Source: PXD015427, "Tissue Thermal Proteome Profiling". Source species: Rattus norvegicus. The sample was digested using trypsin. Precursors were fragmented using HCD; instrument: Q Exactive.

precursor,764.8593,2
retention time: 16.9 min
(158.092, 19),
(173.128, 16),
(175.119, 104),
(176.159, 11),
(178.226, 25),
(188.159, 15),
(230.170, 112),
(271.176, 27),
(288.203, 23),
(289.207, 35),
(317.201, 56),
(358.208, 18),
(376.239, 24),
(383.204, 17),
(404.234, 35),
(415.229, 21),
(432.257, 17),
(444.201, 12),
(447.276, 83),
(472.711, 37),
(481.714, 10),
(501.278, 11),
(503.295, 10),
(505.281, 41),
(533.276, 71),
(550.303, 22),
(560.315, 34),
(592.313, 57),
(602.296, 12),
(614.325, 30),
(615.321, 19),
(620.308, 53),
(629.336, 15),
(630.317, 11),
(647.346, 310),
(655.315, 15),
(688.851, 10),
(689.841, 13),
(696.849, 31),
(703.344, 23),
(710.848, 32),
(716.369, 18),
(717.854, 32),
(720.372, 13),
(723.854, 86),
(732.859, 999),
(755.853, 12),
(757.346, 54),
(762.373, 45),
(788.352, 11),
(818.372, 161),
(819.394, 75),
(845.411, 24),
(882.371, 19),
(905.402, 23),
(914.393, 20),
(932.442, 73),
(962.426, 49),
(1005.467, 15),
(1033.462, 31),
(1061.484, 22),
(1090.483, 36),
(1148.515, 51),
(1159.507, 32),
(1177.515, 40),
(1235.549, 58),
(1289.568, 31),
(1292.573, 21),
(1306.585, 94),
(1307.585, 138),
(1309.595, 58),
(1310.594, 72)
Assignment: [TMT6plex]-SSESM[Oxidation]DSGAGSIR (near certain, 99%)
Theoretical neutral mass: 1527.7038 Da
Precursor mass error: +0.2 ppm
Intensity explained: 69%
Bond coverage: 11 of 12
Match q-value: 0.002
Neutral mass: 1527.704 Da
Specificity: one end was not made by the enzyme
Stretches of unproven order: G10-S11
Marked peaks:
- precursor-CH4SO 2+, 732.86
- y(7), 647.35
- b(6)-CH4SO, 818.37
- cleaved tag, 230.17
- y(1), 175.12
- y(10)-CH4SO, 932.44
- b(3), 533.28
- a(4), 592.31
- b(1), 317.20
- b(4), 620.31
- y(12)-CH4SO, 1148.52
- b(8)-CH4SO, 962.43
- y(8), 762.37
- a(3), 505.28
- b(11)-CH4SO, 1177.52
- b(10)-CH4SO, 1090.48
- b(2), 404.23
- a(1), 289.21
- y(6), 560.32
- b(9)-CH4SO, 1033.46
- y(2)-NH3, 271.18
- y(9)-CH4SO, 845.41
- a(2), 376.24
- y(2), 288.20
- b(7)-CH4SO, 905.40
- b(5)-CH4SO, 703.34
- y(11)-CH4SO, 1061.48
- y(4)-NH3, 415.23
- y(1)-NH3, 158.09
- b(6), 882.37
- y(3)-NH3, 358.21
- y(4), 432.26
- y(7)-H2O, 629.34
- precursor-H2O 2+, 755.85
- b(4)-H2O, 602.30
- y(7)-NH3, 630.32
- y(5), 503.30